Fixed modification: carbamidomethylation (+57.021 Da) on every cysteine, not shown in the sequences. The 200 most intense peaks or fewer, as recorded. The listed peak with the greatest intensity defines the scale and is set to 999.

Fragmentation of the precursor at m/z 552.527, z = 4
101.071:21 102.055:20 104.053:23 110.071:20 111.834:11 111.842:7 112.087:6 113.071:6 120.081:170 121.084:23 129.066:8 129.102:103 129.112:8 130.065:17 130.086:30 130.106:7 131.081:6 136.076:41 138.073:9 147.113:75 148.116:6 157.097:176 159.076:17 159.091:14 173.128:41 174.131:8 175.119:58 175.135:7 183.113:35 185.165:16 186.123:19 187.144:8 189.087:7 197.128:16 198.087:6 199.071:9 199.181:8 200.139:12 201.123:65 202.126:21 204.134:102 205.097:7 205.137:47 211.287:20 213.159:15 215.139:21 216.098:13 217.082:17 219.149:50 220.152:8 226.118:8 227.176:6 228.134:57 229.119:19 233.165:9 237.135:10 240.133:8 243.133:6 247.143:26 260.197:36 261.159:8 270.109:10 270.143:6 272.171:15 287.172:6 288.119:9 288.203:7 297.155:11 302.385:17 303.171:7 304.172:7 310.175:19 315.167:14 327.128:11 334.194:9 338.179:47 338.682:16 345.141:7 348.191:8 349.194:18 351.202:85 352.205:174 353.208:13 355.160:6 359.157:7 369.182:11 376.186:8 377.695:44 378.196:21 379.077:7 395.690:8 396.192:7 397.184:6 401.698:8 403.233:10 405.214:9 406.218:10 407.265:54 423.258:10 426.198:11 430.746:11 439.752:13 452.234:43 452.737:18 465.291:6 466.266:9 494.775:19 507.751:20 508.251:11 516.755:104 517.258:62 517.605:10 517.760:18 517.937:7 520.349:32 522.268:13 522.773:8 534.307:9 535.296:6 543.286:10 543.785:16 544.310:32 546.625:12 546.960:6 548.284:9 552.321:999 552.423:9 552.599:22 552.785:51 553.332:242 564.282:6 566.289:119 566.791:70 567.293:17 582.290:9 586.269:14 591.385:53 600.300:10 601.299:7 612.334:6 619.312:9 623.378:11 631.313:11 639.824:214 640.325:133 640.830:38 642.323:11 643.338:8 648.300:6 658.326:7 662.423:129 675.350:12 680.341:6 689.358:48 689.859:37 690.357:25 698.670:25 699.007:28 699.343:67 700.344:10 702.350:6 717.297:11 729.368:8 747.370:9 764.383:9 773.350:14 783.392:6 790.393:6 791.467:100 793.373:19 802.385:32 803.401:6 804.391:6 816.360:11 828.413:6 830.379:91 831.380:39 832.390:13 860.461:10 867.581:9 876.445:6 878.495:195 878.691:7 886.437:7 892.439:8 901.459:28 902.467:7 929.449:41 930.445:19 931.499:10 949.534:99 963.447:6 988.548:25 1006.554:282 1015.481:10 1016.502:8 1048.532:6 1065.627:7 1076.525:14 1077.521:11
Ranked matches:
1) INREEGMVFVEIDENTRR (confidence 99%)
Calculated mass: 2206.0801 Da; Backbone bonds with an ion: 12 of 17; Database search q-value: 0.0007; Source protein: Contactin-associated protein-like 4 (Cntnap4, Q99P47); Location: 1110-1127; Organism: Mus musculus; Observed mass: 2206.079 Da
Peak assignments:
y1+ +R: 175.119
y5+: 675.350
y5++: 338.179
y6++ +D: 395.690
y7++ +I: 452.234
y8++ +E: 516.755
y9++ +V: 566.289
y10++ +F: 639.824
y11++ +V: 689.358
y13++ +GM: 783.392
y17+++: 698.670
b2+ +IN: 228.134
b5+ +REE: 642.323
b6+ +G: 699.343
b7+ +M: 830.379
b8+ +V: 929.449
b9+ +F: 1076.525
y5-NH3+: 658.326
y6-NH3+: 773.350
y7-NH3+: 886.437
y8-NH3+: 1015.481
y8-H2O++: 507.751
y10-NH3++: 631.313
a2+: 200.139
a7+: 802.385
a8+: 901.459
a9+: 1048.532
int ENT-H2O: 327.128
int ENT: 345.141
int FVE: 376.186
imm E: 102.055
imm M: 104.053
imm R-NH3: 112.087
imm F: 120.081
imm R: 129.112
imm F isotope: 121.084
y5++ isotope: 338.682
y6++ isotope: 396.192
y7++ isotope: 452.737
y8-H2O++ isotope: 508.251
y8++ isotope: 517.258
y8++ 2nd isotope: 517.760
y9++ isotope: 566.791
y9++ 2nd isotope: 567.293
y10++ isotope: 640.325
y10++ 2nd isotope: 640.830
y11++ isotope: 689.859
y11++ 2nd isotope: 690.357
y17+++ isotope: 699.007
b6+ isotope: 700.344
a7+ isotope: 803.401
a7+ 2nd isotope: 804.391
b7+ isotope: 831.380
b7+ 2nd isotope: 832.390
a8+ isotope: 902.467
b8+ isotope: 930.445
b9+ isotope: 1077.521
Likely also present: VGASEAALFLK (2+, m/z 553.32): y1+ 147.113, b2+ 157.097, y2+ 260.197, b4+ 315.167, y3+ 407.265, y4+ 520.349, y5+ 591.385, y6+ 662.423, y7+ 791.467, y8+ 878.495, y9+ 949.534, y10+ 1006.554

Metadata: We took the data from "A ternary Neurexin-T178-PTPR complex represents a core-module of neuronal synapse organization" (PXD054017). Species in the dataset: Mus musculus and Rattus norvegicus. The sample: material: brain membrane fraction; treatment: none (input membranes); method: Q Exactive HF-X, HCD top25. The proteins were cleaved with trypsin. Tandem mass spectra were obtained by HCD.